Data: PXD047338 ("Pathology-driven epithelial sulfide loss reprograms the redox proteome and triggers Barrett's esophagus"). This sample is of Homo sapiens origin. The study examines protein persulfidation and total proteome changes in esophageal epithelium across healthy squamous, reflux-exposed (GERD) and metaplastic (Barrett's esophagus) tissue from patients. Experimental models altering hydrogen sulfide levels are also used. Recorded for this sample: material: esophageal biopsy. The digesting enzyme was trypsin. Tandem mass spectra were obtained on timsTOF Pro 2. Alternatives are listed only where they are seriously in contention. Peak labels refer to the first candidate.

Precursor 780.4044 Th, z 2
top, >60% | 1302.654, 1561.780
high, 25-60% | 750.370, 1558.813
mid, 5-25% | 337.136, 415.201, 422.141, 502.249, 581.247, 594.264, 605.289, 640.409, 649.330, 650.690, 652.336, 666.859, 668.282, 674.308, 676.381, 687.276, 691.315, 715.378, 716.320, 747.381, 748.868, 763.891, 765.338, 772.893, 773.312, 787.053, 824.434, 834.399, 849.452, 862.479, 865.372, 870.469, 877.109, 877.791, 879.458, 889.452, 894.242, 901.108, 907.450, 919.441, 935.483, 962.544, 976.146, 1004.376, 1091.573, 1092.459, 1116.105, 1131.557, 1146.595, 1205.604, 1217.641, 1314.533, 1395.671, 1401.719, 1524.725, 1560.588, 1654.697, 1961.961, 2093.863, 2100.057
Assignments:
649.33 → y6
750.37 → y7
849.45 → y8
962.54 → y9
1091.57 → y10
1205.60 → y11
1302.65 → y12
1401.72 → y13
581.25 → b6-NH3
1395.67 → b14-H2O
Proposed sequence: ASVPNELVTFGPNSK
How sure: 0.99
Backbone bonds with an ion: 8 of 14; Protein: Protocadherin Fat 2 (FAT2, Q9NYQ8); Residues: 4122-4136; Precursor neutral mass: 1558.794 Da; Stretches of unproven order: A1-S2, F10-K15